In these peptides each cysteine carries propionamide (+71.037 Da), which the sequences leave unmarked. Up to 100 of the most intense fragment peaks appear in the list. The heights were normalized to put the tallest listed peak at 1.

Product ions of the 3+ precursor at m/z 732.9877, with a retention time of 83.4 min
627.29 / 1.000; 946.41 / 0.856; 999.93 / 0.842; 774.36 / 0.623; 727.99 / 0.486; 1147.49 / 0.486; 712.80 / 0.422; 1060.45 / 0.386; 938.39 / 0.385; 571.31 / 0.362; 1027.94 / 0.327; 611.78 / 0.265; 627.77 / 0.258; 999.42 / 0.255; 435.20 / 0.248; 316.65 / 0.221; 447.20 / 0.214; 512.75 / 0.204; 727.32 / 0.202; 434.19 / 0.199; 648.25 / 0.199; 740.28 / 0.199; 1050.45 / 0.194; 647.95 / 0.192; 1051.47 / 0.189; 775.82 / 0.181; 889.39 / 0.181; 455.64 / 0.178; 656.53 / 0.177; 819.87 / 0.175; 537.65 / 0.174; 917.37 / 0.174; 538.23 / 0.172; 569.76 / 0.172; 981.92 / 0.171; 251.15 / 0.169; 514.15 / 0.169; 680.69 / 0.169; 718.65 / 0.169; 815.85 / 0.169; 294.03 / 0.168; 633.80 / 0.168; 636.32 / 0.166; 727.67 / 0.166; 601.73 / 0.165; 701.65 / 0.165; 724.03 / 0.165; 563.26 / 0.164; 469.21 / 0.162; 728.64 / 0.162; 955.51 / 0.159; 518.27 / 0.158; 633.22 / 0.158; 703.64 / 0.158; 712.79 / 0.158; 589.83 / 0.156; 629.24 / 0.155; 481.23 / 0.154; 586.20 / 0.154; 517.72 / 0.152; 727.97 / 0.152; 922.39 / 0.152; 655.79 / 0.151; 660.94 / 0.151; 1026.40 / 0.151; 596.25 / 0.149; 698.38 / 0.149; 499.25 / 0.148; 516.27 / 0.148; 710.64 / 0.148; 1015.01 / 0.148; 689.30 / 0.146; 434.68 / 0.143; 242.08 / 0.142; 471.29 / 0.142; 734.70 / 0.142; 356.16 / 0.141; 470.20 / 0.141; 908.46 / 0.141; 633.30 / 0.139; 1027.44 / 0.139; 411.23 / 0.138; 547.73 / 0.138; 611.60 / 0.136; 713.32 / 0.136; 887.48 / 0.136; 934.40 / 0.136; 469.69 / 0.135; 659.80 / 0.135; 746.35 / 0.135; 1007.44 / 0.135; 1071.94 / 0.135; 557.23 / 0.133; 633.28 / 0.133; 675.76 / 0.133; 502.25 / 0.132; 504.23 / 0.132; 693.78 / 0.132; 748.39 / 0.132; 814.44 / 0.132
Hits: {"VTEQLIEAISNGDFESYTK with an iron(III) ion in place of three protons (+52.911 Da) (unlocalised)": 0.90}
Source protein: Calcium/calmodulin-dependent protein kinase type II subunit alpha (CAMK2A, Q9UQM7)
Protein's organism: Homo sapiens
Measured neutral mass: 2195.941 Da
Interpreted peaks: 411.23 (y3) | 481.23 (y4-17) | 571.31 (b5) | 627.29 (y5) | 727.32 (p-17^3+) | 774.36 (y6) | 889.39 (y7) | 934.40 (y16^2+) | 946.41 (y8) | 1050.45 (b9) | 1060.45 (y9) | 1147.49 (y10)

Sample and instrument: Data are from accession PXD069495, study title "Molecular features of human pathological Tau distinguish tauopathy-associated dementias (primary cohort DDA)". Species: Homo sapiens. Digest: trypsin. Source instrument: timsTOF Pro.